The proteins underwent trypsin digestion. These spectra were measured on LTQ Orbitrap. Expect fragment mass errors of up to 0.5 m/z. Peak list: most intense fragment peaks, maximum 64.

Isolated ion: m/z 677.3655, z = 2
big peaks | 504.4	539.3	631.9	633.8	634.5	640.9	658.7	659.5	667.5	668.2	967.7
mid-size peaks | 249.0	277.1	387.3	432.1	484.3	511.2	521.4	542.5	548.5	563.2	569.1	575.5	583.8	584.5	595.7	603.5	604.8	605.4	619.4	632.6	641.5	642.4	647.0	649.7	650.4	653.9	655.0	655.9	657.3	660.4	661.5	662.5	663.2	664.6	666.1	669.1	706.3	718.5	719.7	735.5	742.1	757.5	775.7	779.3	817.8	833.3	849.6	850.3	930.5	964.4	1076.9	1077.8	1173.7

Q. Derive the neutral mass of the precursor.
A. Neutral mass = 2 × (m/z − 1.00728) = 1352.716 Da.

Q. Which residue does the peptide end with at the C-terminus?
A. Arginine, R.

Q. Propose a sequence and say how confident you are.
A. YLLDNC[+57.0215]APLLR[+6.0201]
Match confidence: 0.99

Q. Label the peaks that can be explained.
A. 277.1 (b2) | 504.4 (y4) | 539.3 (y9++) | 575.5 (y5) | 619.4 (b5) | 668.2 (precursor-H2O++) | 735.5 (y6) | 779.3 (b6) | 833.3 (b7-NH3) | 849.6 (y7) | 930.5 (b8-NH3) | 964.4 (y8) | 1077.8 (y9) | 1173.7 (b10)

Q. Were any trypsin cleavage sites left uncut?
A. None were missed.

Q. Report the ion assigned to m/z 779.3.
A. m/z 779.3 represents b6, namely the first 6 residues (YLLDNC), charge 1+.